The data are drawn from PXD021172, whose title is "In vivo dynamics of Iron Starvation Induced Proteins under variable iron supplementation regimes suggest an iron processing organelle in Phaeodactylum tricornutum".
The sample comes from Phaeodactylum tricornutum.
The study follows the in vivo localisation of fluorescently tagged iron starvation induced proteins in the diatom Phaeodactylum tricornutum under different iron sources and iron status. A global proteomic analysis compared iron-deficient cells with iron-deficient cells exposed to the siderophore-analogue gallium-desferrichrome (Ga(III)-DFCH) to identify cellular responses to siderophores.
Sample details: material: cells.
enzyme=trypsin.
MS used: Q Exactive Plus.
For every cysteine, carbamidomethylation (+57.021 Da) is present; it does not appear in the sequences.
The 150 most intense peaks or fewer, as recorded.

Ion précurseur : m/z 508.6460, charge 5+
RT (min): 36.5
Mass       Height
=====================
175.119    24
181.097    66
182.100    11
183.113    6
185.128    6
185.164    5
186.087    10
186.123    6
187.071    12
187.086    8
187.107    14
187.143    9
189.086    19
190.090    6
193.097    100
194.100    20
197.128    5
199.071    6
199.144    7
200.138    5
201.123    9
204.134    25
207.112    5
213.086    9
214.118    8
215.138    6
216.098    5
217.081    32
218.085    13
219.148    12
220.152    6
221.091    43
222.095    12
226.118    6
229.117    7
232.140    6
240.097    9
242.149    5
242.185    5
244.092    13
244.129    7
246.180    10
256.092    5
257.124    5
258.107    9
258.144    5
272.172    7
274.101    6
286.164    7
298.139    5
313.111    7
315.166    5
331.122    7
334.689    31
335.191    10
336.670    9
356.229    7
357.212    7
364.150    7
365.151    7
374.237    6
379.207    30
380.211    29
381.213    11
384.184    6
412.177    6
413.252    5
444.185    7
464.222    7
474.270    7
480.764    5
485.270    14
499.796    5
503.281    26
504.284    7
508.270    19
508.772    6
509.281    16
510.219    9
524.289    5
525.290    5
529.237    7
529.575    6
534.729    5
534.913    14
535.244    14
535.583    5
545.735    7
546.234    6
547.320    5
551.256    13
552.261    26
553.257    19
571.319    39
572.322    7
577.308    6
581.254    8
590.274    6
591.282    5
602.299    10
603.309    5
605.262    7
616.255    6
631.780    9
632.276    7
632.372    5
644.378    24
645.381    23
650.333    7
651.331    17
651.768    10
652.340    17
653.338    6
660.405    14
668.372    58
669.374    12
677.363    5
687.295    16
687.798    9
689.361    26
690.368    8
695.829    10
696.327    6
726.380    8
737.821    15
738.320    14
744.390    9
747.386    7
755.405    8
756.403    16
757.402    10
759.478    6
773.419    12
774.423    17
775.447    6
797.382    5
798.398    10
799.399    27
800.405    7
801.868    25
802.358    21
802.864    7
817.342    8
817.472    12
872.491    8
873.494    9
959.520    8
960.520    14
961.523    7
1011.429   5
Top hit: no confident match
Precursor neutral mass: 2538.194 Da